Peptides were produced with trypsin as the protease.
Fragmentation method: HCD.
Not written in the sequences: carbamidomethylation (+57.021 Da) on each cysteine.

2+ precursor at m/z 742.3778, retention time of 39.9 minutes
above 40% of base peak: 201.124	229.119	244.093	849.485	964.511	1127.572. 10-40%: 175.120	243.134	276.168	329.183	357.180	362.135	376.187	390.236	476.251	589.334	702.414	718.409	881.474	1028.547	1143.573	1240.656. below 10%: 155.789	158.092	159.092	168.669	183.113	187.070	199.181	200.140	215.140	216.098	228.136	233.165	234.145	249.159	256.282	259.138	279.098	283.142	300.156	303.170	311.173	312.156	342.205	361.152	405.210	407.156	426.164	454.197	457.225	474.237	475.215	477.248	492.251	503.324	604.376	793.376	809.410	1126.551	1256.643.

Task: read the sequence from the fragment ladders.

The precursor m/z of 742.3778 at charge 2+ translates to a neutral mass of 1482.741 Da.

y series read C-terminus first; origin at water plus a proton (19.018):
y1 175.120: +156.102 = R
y2 276.168: +101.048 = T
y3 405.210: +129.042 = E
y4 476.251: +71.041 = A
y5 589.334: +113.083 = L/I
y6 702.414: +113.080 = L/I
y7 849.485: +147.071 = F
y8 964.511: +115.026 = D
y9 1127.572: +163.061 = Y
y10 1240.656: +113.084 = L/I
Subtract the last y ion from the whole peptide (MH+): 243.09 = a gap consistent with D + Q, or E + N, or G + W

b series, read from the N-terminus, starting from a proton (1.007):
b 244.093: +243.086 = a gap consistent with D + Q, or E + N, or G + W
b 357.180: +113.087 = L/I

Combined: [gap 243.086]LYDFLLAETR. These steps give only the mass of each gap. L = Leu or Ile.

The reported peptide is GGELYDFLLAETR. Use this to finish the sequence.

243.086 Da is GGE, whose residues add up to 243.086.
Calculated mass 1482.735 Da; observed 1482.741 Da.

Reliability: 0.99
Labelled peaks: y9 = 1127.572, y8 = 964.511, b3 = 244.093, y7 = 849.485, y5 = 589.334, y6 = 702.414, y4 = 476.251, y2 = 276.168, b4 = 357.180, y10 = 1240.656, y1 = 175.120, a4 = 329.183, EL internal = 243.134, DFL internal = 376.187, y3 = 405.210, a3 = 216.098, GEL internal = 300.156, YDF internal = 426.164, EL-CO internal = 215.140, y1-NH3 = 158.092, YD internal = 279.098, y8-NH3++ = 474.237, y2-NH3 = 259.138, GE internal = 187.070
Looks chimeric with: DLLDFYNTLGVSK, 2+, precursor 742.89. Ions: b2 = 229.119, y2 = 234.145, b3 = 342.205, y4 = 390.236, y7 = 718.409, y8 = 881.474, y9 = 1028.547, y10 = 1143.573